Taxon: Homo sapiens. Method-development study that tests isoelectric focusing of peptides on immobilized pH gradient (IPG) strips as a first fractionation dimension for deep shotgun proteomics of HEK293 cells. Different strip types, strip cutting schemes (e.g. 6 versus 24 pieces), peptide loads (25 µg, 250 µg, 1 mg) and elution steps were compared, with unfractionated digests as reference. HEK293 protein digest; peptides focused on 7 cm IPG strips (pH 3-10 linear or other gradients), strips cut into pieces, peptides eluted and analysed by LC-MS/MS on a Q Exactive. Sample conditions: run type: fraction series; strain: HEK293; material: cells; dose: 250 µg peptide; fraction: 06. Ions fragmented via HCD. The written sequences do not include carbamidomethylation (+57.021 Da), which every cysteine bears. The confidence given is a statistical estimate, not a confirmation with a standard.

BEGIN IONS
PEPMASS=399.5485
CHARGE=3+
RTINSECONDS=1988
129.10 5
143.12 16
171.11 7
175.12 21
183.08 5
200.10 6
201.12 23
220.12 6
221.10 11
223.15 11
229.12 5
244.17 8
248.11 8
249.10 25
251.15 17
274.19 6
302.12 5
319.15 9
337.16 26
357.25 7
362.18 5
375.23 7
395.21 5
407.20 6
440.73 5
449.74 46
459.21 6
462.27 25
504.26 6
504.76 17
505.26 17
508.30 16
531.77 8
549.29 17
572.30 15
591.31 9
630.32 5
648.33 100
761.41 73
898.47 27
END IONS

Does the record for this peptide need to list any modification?
No.

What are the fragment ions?
648.33 [y6]; 761.41 [y7]; 449.74 [y8 2+]; 898.47 [y8]; 337.16 [internal-AQH]; 462.27 [y4]; 201.12 [internal-TV]; 175.12 [y1]; 251.15 [internal-HL]; 505.26 [y9-NH3 2+]; 549.29 [y10 2+]; 504.76 [y9-H2O 2+]; 143.12 [a2]; 223.15 [internal-HL-CO]; 591.31 [y5]; 171.11 [b2]; 375.23 [y3]; 200.10 [internal-AQ]; 274.19 [y2]; 630.32 [y6-H2O]; 440.73 [y8-H2O 2+]

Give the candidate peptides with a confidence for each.
VAQHLGESTVR
Confidence: 0.99

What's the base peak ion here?
The peak at m/z 648.33 is y6: the last 6 residues (GESTVR), charge 1+.

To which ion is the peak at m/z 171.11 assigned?
The annotation at m/z 171.11 is b2, which stands for the first 2 residues (VA), charge 1+.

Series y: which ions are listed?
y1, y2, y3, y4, y5, y6, y7, y8 and y10.